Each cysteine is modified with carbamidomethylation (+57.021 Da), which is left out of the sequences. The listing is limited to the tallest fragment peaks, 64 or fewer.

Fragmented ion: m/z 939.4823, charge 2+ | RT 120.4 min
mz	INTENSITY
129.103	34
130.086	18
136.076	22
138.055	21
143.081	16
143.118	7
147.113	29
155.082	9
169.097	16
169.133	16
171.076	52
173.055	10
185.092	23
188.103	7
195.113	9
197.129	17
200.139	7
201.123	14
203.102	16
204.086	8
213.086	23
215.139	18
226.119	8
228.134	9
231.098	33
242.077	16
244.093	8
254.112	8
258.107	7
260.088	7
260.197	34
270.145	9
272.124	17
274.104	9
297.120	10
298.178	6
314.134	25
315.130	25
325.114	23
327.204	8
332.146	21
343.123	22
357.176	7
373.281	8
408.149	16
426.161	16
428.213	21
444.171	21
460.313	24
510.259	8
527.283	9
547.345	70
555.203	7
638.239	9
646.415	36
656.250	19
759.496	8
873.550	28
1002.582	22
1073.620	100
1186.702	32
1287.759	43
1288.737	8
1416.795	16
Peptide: GDSTTETIAENIVSSILK (very high, 99%)
PTMs: none
Chemical formula: C79H136N20O32
Matched intensity: 68%
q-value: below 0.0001
Protein match: IF rod domain-containing protein (SYNM, A0ABI7WH75)
Taxon: Felis catus
Annotated peaks: 129.103 = y1-H2O; 130.086 = y1-NH3; 147.113 = y1; 173.055 = b2; 185.092 = TT-H2O internal; 197.129 = TI-H2O internal; 200.139 = NI-CO internal; 201.123 = SI internal; 203.102 = TT internal; 213.086 = TE-H2O internal; 215.139 = TI internal; 228.134 = NI internal; 231.098 = TE internal; 242.077 = b3-H2O; 244.093 = EN internal; 260.088 = b3; 260.197 = y2; 297.120 = AEN-H2O internal; 314.134 = TTE-H2O internal; 315.130 = AEN internal; 327.204 = NIV internal; 332.146 = TTE internal; 343.123 = b4-H2O; 357.176 = ENI internal; 373.281 = y3; 428.213 = IAEN internal; 444.171 = b5-H2O; 460.313 = y4; 547.345 = y5; 646.415 = y6; 759.496 = y7; 1002.582 = y9; 1073.620 = y10; 1186.702 = y11; 1287.759 = y12; 1416.795 = y13

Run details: The sample material stems from Felis catus. Sample conditions: material: brain tissue; health: healthy. Protein cleavage by trypsin. The fragmentation method was HCD, and the measurements were made on Q Exactive HF.